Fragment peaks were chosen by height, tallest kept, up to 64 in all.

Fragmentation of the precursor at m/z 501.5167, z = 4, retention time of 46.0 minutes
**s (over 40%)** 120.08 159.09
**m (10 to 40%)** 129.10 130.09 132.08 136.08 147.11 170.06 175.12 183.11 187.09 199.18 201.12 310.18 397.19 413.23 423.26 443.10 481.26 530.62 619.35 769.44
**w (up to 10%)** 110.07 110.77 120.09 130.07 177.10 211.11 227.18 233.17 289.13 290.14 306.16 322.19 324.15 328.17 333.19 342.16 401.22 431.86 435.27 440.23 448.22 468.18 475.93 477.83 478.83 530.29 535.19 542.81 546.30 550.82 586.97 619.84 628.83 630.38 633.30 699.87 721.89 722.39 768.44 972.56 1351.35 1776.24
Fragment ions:
- imm H, 110.07
- imm F, 120.08
- y1-H2O, 129.10
- y1-NH3, 130.09
- y1, 147.11
- imm W, 159.09
- a2, 201.12
- b2-H2O, 211.11
- y2, 333.19
- int(GFH), 342.16
- b3-H2O, 397.19
- y10+++, 413.23
- y12+++, 481.26
- y13+++, 530.29
- y9++, 550.82
- y10++, 619.35
- y6-NH3, 769.44
- y8, 972.56
Ranked matches:
- EVWFGFHQSVRPSLWK, probability 90%
Elemental formula: C97H135N25O22 | Mass error: +8.1 ppm | Bond coverage: 7 of 15 | Taxon: Homo sapiens | Observed mass: 2002.038 Da

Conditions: The biological source of the sample is Homo sapiens. Protein digestion was performed with trypsin. Peptides were fragmented with HCD.